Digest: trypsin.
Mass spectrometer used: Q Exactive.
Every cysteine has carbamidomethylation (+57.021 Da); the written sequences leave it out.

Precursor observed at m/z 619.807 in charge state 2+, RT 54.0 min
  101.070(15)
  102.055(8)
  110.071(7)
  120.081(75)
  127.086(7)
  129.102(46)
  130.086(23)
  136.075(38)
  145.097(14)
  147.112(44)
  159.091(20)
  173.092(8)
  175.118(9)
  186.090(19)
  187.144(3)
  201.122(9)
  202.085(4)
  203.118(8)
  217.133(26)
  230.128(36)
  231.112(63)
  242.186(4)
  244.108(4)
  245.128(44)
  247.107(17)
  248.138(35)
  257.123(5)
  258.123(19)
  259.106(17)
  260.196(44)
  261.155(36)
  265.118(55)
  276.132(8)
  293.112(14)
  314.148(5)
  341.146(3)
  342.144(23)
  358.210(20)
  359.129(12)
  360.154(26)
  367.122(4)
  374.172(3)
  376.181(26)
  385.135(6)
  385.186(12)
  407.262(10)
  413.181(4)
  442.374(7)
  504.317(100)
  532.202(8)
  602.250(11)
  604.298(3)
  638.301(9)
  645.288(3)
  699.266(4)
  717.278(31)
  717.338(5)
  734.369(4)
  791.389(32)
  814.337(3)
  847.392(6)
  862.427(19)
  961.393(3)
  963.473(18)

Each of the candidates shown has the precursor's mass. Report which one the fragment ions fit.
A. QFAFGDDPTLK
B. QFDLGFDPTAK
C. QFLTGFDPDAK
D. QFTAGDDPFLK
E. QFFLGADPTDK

D, namely QFTAGDDPFLK.

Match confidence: 0.99
Peaks accounted for:
| m/z | ion |
|---|---|
| 504.317 | y4 |
| 120.081 | immonium F |
| 129.102 | y1-H2O |
| 260.196 | y2 |
| 147.112 | y1 |
| 245.128 | PF internal |
| 248.138 | a2 |
| 791.389 | y7 |
| 717.278 | b7-H2O |
| 217.133 | PF-CO internal |
| 360.154 | b3-NH3 |
| 130.086 | y1-NH3 |
| 358.210 | PFL internal |
| 258.123 | b2-H2O |
| 862.427 | y8 |
| 963.473 | y9 |
| 259.106 | b2-NH3 |
| 101.070 | a1 |
| 145.097 | TA-CO internal |
| 602.250 | b6-H2O |
| 407.262 | y3 |
| 276.132 | b2 |
| 173.092 | TA internal |
| 385.135 | GDDP internal |
| 717.338 | y6-NH3 |
| 734.369 | y6 |
| 242.186 | y2-H2O |
| 961.393 | b9-H2O |
| 814.337 | b8-H2O |